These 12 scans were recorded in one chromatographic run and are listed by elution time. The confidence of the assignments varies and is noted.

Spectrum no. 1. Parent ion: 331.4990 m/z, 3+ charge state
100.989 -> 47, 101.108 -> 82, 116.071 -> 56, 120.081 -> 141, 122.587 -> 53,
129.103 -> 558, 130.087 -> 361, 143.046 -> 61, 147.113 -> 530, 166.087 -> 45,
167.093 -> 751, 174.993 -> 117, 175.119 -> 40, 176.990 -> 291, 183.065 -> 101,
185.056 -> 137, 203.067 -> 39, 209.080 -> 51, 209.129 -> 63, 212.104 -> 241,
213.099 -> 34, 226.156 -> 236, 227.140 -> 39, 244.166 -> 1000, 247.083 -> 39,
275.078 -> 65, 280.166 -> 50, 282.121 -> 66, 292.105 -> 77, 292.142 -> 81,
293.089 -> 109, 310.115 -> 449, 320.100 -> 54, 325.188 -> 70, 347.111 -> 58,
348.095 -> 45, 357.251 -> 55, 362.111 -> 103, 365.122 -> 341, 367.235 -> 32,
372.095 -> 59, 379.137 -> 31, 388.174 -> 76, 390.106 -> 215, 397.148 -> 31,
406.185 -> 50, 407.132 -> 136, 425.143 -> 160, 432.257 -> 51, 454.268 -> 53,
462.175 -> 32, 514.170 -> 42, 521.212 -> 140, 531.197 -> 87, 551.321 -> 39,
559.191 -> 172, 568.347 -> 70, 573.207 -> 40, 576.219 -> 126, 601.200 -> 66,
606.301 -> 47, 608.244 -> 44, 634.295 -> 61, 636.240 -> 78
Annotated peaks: y1 +K = 147.11; y2 +P = 244.17; y2²⁺ = 122.59; y3 +L = 357.25; y5 +PN = 568.35; b3 +[Carbamidomethyl]-DDH = 425.14; b5 +PN = 636.24; y1-H2O = 129.10; y1-NH3 = 130.09; y2-H2O = 226.16; y2-NH3 = 227.14; y4-NH3 = 454.27; y5-NH3 = 551.32; b3-H2O = 407.13; a3 = 397.15; a5 = 608.24; PNL internal = 325.19; immonium K = 101.11
ID: [Carbamidomethyl]-DDHPNLPK
Est. probability: 0.35
Not ruled out: DDH[Carbamidomethyl]PNLPK (0.25); DD[Carbamidomethyl]HPNLPK (0.05); D[Carbamidomethyl]DHPNLPK (0.05)
These differ only in where the modification sits.

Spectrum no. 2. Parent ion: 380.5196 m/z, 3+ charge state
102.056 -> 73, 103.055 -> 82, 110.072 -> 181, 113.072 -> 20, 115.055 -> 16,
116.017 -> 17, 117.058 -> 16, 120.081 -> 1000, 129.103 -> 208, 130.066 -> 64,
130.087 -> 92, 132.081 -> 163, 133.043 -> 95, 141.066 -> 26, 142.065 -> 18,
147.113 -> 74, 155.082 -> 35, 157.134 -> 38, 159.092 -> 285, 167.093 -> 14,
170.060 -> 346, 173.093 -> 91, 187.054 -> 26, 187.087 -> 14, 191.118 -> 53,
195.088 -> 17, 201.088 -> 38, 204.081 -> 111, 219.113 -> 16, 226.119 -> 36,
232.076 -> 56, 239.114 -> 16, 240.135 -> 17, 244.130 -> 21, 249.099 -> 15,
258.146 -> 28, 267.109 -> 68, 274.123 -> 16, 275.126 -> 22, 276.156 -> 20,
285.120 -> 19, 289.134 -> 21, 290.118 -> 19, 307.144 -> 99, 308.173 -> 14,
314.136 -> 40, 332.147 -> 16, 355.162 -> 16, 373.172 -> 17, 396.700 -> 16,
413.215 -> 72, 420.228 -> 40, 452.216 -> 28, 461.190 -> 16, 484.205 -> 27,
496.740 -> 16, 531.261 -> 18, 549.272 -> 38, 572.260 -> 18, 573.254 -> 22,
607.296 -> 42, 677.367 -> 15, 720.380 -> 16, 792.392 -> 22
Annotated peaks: y1 +K = 147.11; y2 +C[Carbamidomethyl] = 307.14; y3 +I = 420.23; y4 +E = 549.27; y5 +K = 677.37; y6 +D = 792.39; y6²⁺ = 396.70; y8²⁺ +AE = 496.74; b2 +FA = 219.11; y1-H2O = 129.10; y1-NH3 = 130.09; y2-H2O = 289.13; y2-NH3 = 290.12; y4-H2O = 531.26; y7-H2O²⁺ = 452.22; a2 = 191.12; EDK-H2O internal = 355.16; EDK internal = 373.17; immonium E = 102.06; immonium F = 120.08; immonium C(cam) = 133.04
ID: FAEDKEIC[Carbamidomethyl]K
Est. probability: 0.99
Not ruled out: -

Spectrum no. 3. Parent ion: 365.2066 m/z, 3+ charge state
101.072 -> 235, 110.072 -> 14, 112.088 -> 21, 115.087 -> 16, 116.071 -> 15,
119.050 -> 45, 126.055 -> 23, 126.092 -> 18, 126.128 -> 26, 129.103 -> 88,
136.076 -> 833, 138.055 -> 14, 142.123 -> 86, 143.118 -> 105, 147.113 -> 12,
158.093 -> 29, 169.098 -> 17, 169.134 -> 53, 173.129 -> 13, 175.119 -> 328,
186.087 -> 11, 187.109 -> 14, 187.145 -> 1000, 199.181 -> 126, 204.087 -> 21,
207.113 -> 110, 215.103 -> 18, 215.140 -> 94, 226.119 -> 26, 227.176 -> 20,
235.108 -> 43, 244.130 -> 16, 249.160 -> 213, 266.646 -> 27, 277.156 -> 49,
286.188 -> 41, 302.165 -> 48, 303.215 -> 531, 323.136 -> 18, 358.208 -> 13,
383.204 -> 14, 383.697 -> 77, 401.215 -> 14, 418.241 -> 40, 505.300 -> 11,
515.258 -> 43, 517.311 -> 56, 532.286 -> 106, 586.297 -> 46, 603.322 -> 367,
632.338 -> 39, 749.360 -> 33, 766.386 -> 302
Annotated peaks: y1 +R = 175.12; y2 +K = 303.22; y3 +N[Deamidated] = 418.24; y4 +N = 532.29; y4²⁺ = 266.65; y5 +A = 603.32; y5²⁺ = 302.17; y6 +Y = 766.39; y6²⁺ = 383.70; b2 +TL = 215.14; y1-NH3 = 158.09; y2-NH3 = 286.19; y3-NH3 = 401.22; y4-NH3 = 515.26; y5-NH3 = 586.30; y6-NH3 = 749.36; a2 = 187.15; AN internal = 186.09; LI-CO internal = 199.18; YA-CO internal = 207.11; LI internal = 227.18; YA internal = 235.11; N[Deamidated]K internal = 244.13; IY-CO internal = 249.16; IY internal = 277.16; immonium R-NH3 = 112.09; immonium Y = 136.08
ID: TLIYANN[Deamidated]KR
Est. probability: 0.99
Not ruled out: -

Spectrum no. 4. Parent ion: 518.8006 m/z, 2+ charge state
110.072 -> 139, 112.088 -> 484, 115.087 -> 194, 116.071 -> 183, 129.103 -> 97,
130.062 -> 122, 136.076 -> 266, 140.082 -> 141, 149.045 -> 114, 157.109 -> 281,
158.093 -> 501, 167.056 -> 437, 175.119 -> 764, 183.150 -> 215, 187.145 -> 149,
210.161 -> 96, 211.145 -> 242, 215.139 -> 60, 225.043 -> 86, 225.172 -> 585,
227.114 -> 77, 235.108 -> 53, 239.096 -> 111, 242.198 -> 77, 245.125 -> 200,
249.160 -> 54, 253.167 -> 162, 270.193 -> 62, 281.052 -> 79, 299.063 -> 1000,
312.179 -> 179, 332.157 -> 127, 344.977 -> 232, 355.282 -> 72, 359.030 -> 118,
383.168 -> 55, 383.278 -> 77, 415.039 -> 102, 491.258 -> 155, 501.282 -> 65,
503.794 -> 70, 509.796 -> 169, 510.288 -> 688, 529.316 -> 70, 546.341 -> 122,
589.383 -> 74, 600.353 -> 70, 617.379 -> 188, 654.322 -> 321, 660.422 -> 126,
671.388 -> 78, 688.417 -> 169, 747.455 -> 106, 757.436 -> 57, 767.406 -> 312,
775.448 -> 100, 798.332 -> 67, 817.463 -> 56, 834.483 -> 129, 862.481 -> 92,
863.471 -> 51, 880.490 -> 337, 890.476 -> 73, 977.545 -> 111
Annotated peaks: y1 +R = 175.12; y5 = 654.32; y6 +L = 767.41; y7 +L = 880.49; b2 +RL = 270.19; b3 +L = 383.28; b7 = 862.48; y1-H2O = 157.11; y1-NH3 = 158.09; y7-NH3 = 863.47; b2-NH3 = 253.17; a2 = 242.20; a3 = 355.28; a7 = 834.48; prec-H2O²⁺ = 509.80; prec-NH3²⁺ = 510.29; immonium R-NH3 = 112.09
ID: RLLAEKER plus a sodium ion in place of a proton (+21.982 Da), site not determined
Est. probability: 0.90
Not ruled out: -

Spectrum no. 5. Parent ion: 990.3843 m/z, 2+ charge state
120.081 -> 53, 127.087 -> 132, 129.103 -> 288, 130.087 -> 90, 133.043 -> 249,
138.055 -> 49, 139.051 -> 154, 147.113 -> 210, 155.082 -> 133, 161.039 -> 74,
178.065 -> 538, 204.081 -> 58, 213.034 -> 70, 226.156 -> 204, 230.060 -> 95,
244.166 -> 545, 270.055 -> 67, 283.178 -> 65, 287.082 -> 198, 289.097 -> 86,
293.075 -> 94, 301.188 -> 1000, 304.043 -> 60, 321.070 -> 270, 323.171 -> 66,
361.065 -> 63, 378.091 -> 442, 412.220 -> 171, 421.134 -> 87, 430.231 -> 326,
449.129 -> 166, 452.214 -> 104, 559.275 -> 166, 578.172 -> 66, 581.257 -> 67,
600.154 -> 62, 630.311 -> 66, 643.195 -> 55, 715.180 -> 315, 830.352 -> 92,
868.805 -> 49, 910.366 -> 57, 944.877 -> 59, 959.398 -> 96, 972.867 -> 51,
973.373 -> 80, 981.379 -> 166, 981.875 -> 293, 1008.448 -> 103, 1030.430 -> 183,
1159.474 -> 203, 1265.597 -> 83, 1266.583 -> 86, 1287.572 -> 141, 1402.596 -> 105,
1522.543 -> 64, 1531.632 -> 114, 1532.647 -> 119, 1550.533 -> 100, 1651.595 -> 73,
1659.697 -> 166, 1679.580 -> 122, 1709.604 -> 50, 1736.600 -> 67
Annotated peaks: y1 +K = 147.11; y2 +P = 244.17; y3 +G = 301.19; y4 +E = 430.23; y5 +E = 559.28; y6 +A = 630.31; y9 +AC[Carbamidomethyl]F = 1008.45; y11 +KE = 1265.60; y12 +D[Cation:Na] = 1402.60; y13 +E = 1531.63; y15 +GA = 1659.70; y15²⁺ = 830.35; y16²⁺ +C[Carbamidomethyl] = 910.37; b2 +C[Carbamidomethyl]C[Carbamidomethyl] = 321.07; b3 +G = 378.09; b4 +A = 449.13; b5 +E = 578.17; b6 +D[Cation:Na] = 715.18; b13 = 1550.53; b14 +E = 1679.58; b15 +G = 1736.60; b15²⁺ = 868.81; y1-H2O = 129.10; y1-NH3 = 130.09; y2-H2O = 226.16; y3-H2O = 283.18; y4-H2O = 412.22; a1 = 133.04; a2 = 293.08; a4 = 421.13; a13 = 1522.54; a14 = 1651.60; prec-H2O²⁺ = 981.38; prec-NH3²⁺ = 981.88; GP-CO internal = 127.09; GP internal = 155.08; C[Carbamidomethyl]GA internal = 289.10; immonium F = 120.08; y13 isotope = 1532.65
ID: C[Carbamidomethyl]C[Carbamidomethyl]GAEDKEAC[Carbamidomethyl]FAEEGPK and a sodium ion in place of a proton (+21.982 Da), position not fixed by the fragments
Est. probability: 0.90
Not ruled out: -

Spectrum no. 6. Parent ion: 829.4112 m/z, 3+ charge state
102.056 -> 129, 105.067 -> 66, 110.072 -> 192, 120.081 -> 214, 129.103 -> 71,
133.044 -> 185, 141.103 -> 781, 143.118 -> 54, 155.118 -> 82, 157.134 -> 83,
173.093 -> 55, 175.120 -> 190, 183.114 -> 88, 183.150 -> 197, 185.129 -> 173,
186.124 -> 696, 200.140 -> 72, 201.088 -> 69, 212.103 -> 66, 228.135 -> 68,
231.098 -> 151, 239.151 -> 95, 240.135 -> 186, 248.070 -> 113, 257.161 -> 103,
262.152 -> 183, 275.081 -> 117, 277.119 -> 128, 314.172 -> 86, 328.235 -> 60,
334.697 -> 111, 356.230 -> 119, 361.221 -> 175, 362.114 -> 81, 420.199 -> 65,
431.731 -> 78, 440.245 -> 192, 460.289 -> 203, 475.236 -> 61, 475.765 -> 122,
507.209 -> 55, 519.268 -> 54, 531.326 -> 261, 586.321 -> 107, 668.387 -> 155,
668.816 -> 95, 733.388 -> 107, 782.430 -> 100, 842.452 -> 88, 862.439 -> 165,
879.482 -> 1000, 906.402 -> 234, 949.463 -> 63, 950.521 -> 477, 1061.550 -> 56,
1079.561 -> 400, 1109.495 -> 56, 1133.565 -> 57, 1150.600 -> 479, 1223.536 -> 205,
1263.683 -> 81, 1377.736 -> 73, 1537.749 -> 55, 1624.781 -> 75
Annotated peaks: y1 +R = 175.12; y2 +S = 262.15; y3 +V = 361.22; y4 +V = 460.29; y5 +A = 531.33; y6 +H = 668.39; y6²⁺ = 334.70; y7 +N = 782.43; y8 +P = 879.48; y8²⁺ = 440.25; y9 +A = 950.52; y9²⁺ = 475.77; y10 +E = 1079.56; y11 +A = 1150.60; y12 +L = 1263.68; y13 +N = 1377.74; y14 +C[Carbamidomethyl] = 1537.75; y15 +S = 1624.78; b1 +[Carbamidomethyl]-K = 186.12; b2 +A = 257.16; b3 +V = 356.23; b5 +TE = 586.32; b6 +F = 733.39; b7 +E = 862.44; b8 +S = 949.46; b8²⁺ = 475.24; b9 +C[Carbamidomethyl] = 1109.50; b10 +N = 1223.54; b11²⁺ +L = 668.82; y8-NH3²⁺ = 431.73; y10-H2O = 1061.55; y11-NH3 = 1133.57; b2-H2O = 239.15; b2-NH3 = 240.14; a3 = 328.24; LA-CO internal = 157.13; AE-CO internal = 173.09; LA internal = 185.13; NL-CO internal = 200.14; AE internal = 201.09; PN internal = 212.10; NL internal = 228.14; TE internal = 231.10; SC[Carbamidomethyl] internal = 248.07; C[Carbamidomethyl]N internal = 275.08; EF internal = 277.12; LAE internal = 314.17; SC[Carbamidomethyl]N internal = 362.11; APNH internal = 420.20; TEFE internal = 507.21; PNHAV internal = 519.27; immonium E = 102.06; immonium H = 110.07; immonium F = 120.08; immonium C(cam) = 133.04
ID: [Carbamidomethyl]-KAVTEFESC[Carbamidomethyl]NLAEAPNHAVVSR
Est. probability: 0.70
Not ruled out: -

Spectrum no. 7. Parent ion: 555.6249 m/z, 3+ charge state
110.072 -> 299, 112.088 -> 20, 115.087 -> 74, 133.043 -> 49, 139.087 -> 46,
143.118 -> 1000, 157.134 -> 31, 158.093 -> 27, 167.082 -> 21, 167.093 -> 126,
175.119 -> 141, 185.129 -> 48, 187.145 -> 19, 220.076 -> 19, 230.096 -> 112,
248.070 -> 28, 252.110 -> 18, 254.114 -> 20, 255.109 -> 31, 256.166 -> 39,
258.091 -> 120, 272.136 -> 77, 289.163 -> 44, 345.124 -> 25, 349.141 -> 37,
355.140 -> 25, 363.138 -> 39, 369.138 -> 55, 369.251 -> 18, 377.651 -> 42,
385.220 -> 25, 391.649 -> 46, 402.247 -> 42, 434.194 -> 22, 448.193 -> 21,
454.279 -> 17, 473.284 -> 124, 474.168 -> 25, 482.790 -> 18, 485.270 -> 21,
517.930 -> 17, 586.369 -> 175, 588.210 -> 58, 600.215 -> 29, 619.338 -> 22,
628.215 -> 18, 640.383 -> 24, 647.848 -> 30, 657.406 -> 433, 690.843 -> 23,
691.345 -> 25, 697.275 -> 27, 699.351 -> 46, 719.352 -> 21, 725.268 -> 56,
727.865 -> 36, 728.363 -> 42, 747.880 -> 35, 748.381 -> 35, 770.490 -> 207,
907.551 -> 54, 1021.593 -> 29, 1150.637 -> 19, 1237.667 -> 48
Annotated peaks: nothing assigned
ID: no reliable match

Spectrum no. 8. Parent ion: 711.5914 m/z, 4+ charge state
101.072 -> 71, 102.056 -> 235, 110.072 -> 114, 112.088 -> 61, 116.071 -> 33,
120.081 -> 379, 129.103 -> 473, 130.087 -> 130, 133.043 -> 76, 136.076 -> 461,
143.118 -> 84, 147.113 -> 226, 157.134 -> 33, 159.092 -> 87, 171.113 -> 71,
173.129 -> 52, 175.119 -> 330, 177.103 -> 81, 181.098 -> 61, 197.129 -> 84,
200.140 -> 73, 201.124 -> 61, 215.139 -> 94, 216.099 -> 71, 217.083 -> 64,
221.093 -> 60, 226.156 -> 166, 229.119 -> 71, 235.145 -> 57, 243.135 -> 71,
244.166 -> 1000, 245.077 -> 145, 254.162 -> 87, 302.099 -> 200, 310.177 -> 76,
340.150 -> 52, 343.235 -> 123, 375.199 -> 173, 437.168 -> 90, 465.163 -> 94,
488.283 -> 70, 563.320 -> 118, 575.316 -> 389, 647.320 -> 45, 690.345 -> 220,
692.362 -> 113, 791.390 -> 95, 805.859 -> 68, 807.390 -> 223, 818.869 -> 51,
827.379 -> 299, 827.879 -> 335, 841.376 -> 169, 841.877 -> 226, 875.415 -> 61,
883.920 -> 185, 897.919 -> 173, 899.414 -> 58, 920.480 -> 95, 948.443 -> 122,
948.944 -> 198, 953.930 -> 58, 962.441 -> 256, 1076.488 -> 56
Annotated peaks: y1 +K = 147.11; y2 +P = 244.17; y5²⁺ +FID = 310.18; b2 +DE = 245.08; b3 +G = 302.10; y1-H2O = 129.10; y1-NH3 = 130.09; y2-H2O = 226.16; y6-NH3²⁺ = 375.20; y16-NH3²⁺ = 875.42; a2 = 217.08; immonium E = 102.06; immonium F = 120.08; immonium Y = 136.08
ID: DEGPNAEISYSIVDGNDDGKFFIDPK via the M+1 peak
Est. probability: 0.55
Not ruled out: -

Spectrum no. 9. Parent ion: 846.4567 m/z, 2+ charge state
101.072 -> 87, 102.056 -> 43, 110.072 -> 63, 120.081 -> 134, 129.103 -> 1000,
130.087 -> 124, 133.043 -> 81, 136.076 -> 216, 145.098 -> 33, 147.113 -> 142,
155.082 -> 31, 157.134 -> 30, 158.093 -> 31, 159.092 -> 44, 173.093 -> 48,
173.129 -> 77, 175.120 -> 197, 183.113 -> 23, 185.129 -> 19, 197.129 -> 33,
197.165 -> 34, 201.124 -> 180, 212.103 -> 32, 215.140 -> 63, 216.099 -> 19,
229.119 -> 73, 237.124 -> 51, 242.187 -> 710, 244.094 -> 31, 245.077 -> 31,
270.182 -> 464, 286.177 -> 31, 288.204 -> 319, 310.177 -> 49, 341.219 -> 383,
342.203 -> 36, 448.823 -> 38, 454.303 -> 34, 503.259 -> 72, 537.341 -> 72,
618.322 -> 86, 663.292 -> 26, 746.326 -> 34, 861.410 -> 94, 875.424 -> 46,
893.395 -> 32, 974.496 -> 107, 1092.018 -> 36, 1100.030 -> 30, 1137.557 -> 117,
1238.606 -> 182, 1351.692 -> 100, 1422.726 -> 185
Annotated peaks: y1 +R = 175.12; y2 +L = 288.20; y5 +SQD = 618.32; y7 +NE = 861.41; y8 +L = 974.50; y9 +Y = 1137.56; y10 +T = 1238.61; y11 +I = 1351.69; y12 +A = 1422.73; b2 +[Carbamidomethyl]-VL = 270.18; b3 +A = 341.22; b4 +I = 454.30; y1-NH3 = 158.09; b5-H2O = 537.34; a1 = 129.10; a2 = 242.19; LA-CO internal = 157.13; LA internal = 185.13; IT-H2O internal = 197.13; DL-CO internal = 201.12; IT internal = 215.14; SQ internal = 216.10; DL internal = 229.12; NE internal = 244.09; AIT internal = 286.18; immonium Q = 101.07; immonium E = 102.06; immonium Y = 136.08
ID: [Carbamidomethyl]-VLAITYLNESQDLR
Est. probability: 0.65
Not ruled out: -

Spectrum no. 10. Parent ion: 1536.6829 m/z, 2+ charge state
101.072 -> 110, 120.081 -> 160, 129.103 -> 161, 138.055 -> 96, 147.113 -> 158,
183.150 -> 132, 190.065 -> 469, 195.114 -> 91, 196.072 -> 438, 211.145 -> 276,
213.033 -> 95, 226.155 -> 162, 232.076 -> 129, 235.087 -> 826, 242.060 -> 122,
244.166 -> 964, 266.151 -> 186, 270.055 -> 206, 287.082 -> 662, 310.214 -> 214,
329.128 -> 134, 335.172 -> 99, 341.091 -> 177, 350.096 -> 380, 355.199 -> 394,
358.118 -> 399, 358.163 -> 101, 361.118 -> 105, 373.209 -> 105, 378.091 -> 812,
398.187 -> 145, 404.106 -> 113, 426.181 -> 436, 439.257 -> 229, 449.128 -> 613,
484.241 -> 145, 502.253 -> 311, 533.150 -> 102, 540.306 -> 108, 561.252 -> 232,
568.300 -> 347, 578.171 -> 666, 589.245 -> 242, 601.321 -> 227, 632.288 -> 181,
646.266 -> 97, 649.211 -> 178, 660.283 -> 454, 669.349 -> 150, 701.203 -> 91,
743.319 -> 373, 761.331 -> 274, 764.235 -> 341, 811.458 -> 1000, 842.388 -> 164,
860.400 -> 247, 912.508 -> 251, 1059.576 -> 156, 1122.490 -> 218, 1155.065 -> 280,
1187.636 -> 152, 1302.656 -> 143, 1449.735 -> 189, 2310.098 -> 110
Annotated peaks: y1 +K = 147.11; y2 +P = 244.17; y3 +E = 373.21; y4 +E = 502.25; y5 +V = 601.32; y7 +PL = 811.46; y8 +T = 912.51; y9 +F = 1059.58; y10 +Q = 1187.64; y11 +D = 1302.66; y12 +F = 1449.74; y20²⁺ = 1155.07; b2 +[Carbamidomethyl]-C[Carbamidomethyl]C[Carbamidomethyl] = 378.09; b3 +A = 449.13; b4 +E = 578.17; b5 +A = 649.21; b6 +D = 764.24; y1-H2O = 129.10; y2-H2O = 226.16; y3-H2O = 355.20; y4-H2O = 484.24; a1 = 190.07; a2 = 350.10; PL-CO internal = 183.15; PP internal = 195.11; PL internal = 211.15; C[Carbamidomethyl]A internal = 232.08; PPA internal = 266.15; PLV internal = 310.21; PAC[Carbamidomethyl] internal = 329.13; VEE internal = 358.16; C[Carbamidomethyl]AE internal = 361.12; PPAC[Carbamidomethyl] internal = 426.18; PLVE internal = 439.26; PLVEE internal = 568.30; PPAC[Carbamidomethyl]Y internal = 589.25; PPAC[Carbamidomethyl]YA internal = 660.28; immonium Q = 101.07; immonium F = 120.08
ID: [Carbamidomethyl]-C[Carbamidomethyl]C[Carbamidomethyl]AEADPPAC[Carbamidomethyl]YATVFDQFTPLVEEPK
Est. probability: 0.90
Not ruled out: -

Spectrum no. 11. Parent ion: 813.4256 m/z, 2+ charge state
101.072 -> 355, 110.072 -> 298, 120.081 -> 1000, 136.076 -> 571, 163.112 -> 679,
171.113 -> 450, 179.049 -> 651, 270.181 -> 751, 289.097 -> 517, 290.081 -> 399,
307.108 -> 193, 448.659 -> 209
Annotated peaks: y1 +C[Carbamidomethyl] = 179.05; y2 +Q = 307.11; b2 +GL = 171.11; b3 +V = 270.18; y2-H2O = 289.10; y2-NH3 = 290.08; immonium Q = 101.07; immonium F = 120.08; immonium Y = 136.08
ID: GLVLVAFSQYLQQC[Carbamidomethyl]
Est. probability: 0.90
Not ruled out: -

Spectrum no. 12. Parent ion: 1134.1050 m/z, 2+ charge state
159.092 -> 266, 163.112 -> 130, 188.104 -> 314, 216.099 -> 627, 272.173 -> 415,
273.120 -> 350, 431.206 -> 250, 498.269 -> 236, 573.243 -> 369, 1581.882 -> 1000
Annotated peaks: y2 +PR = 272.17; y4 +PE = 498.27; y13 = 1581.88; b2 +[Carbamidomethyl]-SA = 216.10; b3 +G = 273.12; b5 +WN = 573.24; a2 = 188.10; immonium W = 159.09
ID: [Carbamidomethyl]-SAGWNIPIGLLYWQLPEPR
Est. probability: 0.40
Not ruled out: -

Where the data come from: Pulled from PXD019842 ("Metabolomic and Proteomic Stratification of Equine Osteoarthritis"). Biological source: Equus caballus. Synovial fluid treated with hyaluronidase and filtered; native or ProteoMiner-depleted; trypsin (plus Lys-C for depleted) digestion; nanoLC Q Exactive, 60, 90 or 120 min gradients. Enzymatic digestion was performed using trypsin. For these measurements the instrument was Q Exactive.